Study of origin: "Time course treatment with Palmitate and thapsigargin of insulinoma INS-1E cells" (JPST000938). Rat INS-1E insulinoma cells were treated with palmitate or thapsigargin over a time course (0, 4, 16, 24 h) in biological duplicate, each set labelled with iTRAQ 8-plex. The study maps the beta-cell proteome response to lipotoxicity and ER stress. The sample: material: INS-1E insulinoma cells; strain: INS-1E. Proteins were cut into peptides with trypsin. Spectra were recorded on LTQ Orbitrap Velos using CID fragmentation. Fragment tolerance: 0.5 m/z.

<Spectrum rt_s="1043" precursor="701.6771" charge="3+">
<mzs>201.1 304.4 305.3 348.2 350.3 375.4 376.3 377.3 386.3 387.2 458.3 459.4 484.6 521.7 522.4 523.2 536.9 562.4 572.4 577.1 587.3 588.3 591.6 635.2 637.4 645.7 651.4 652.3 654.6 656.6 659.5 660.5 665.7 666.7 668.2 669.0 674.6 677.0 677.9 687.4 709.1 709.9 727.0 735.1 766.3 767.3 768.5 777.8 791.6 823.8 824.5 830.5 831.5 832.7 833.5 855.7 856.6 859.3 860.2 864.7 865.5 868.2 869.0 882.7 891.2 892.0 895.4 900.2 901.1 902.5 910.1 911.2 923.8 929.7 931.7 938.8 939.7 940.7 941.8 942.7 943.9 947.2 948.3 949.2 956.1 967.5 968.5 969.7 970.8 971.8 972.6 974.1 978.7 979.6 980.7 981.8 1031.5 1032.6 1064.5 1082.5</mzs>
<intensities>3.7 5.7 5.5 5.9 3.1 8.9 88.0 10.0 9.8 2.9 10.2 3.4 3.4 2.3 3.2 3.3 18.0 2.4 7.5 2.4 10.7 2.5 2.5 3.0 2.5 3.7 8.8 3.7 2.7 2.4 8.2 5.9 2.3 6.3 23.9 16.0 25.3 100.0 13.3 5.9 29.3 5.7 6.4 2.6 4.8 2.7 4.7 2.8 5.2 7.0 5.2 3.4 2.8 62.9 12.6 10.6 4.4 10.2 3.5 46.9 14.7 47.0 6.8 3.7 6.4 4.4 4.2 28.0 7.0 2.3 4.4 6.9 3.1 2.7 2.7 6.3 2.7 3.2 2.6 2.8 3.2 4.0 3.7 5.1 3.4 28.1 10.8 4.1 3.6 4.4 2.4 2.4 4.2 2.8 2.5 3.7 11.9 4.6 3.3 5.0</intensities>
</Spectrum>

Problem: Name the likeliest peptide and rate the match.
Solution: (itraq8)-APVDNRDHNEEM(ox)VTR
Probability correct: 95%
Runners-up: none found

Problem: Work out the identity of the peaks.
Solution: 376.3 -> b1 | 864.7 -> y14 2+ | 709.1 -> y11 2+ | 536.9 -> b7 2+ | 1031.5 -> y8 | 377.3 -> b1 iso1 | 375.4 -> y3 | 651.4 -> y5 | 659.5 -> a4 | 572.4 -> b3 | 1032.6 -> y8 iso1 | 652.3 -> y5 iso1 | 522.4 -> y4